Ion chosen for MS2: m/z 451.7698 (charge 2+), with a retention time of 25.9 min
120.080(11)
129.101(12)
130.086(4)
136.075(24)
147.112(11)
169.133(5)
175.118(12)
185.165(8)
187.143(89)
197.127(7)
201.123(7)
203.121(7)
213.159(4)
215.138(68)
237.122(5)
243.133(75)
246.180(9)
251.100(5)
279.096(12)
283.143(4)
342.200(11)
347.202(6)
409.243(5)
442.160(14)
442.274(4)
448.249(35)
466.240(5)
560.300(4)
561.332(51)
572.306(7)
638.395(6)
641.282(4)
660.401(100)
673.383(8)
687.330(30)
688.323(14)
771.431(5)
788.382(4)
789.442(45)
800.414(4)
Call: IEVLTTAR
Match confidence: 0.99
Close rivals: none in contention
PTMs: none
Formula: C39H71N11O13
Error: +2.0 ppm
Share of listed intensity explained: 57%
Bond coverage: 6 of 7
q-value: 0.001
Protein match: Stress-activated map kinase-interacting protein 1 homolog (sinh-1, Q9NA80)
Residues: 183-190
Assignments:
mz,ion
660.401,y6
243.133,b2
215.138,a2
561.332,y5
789.442,y7
448.249,y4
175.118,y1
342.200,b3
185.165,int. VL-CO
347.202,y3
771.431,y7-H2O
213.159,int. VL

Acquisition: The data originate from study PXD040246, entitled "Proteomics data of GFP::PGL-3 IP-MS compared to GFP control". The origin of the sample is Caenorhabditis elegans. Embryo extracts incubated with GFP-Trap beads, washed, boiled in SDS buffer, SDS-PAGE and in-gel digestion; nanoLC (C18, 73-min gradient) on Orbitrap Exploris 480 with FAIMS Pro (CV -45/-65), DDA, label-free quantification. The sample: material: embryos; treatment: heat stress (26 °C); extract: GFP-Trap immunoprecipitation. Digestion of the proteins employed trypsin. Run on Orbitrap Exploris 480, fragmented with HCD.